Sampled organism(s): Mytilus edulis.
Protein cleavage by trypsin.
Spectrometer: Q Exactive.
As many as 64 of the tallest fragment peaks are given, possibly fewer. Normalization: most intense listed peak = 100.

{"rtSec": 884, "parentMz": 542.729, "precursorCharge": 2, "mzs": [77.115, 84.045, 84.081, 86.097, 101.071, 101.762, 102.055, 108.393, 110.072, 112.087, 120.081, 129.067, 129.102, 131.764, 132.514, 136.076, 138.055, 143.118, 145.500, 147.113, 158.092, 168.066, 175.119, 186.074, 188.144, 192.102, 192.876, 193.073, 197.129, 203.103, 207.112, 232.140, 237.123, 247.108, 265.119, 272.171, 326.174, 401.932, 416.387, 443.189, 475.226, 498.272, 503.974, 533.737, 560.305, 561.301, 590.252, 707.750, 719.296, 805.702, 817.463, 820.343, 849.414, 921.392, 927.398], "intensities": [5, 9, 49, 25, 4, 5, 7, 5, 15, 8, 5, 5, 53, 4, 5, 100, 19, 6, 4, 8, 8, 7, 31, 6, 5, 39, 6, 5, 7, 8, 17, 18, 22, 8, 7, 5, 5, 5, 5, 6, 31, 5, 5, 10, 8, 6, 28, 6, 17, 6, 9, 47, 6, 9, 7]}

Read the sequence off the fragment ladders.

The 2+ precursor ion, m/z 542.729, has neutral mass 1083.443 Da.

y series, read from the C-terminus, starting from water plus a proton (19.018):
y1 175.119: +156.101 = R
y2 232.140: +57.021 = G
y4 475.226: +243.086 = a gap that fits D + Q, or E + N, or G + W (order open)
y5 590.252: +115.026 = D
y6 719.296: +129.044 = E
y7 820.343: +101.047 = T
y8 921.392: +101.049 = T
Last y ion to whole peptide (MH+): 163.06 = Y

Putting the steps together: YTTED<243.086>GR. This is not a full sequence.

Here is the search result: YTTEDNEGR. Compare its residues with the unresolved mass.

NE weighs 243.086, for the gap of 243.086.
Peptide mass: 1083.447 Da (calculated).

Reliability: 0.99
Peak identities:
175.119,y1
232.140,y2
475.226,y4
590.252,y5
719.296,y6
820.343,y7
921.392,y8
265.119,b2
158.092,y1-NH3
247.108,b2-H2O
237.123,a2
203.103,int(TT)
84.045,Imm-E-H2O
102.055,Imm-E
112.087,Imm-R-NH3
136.076,Imm-Y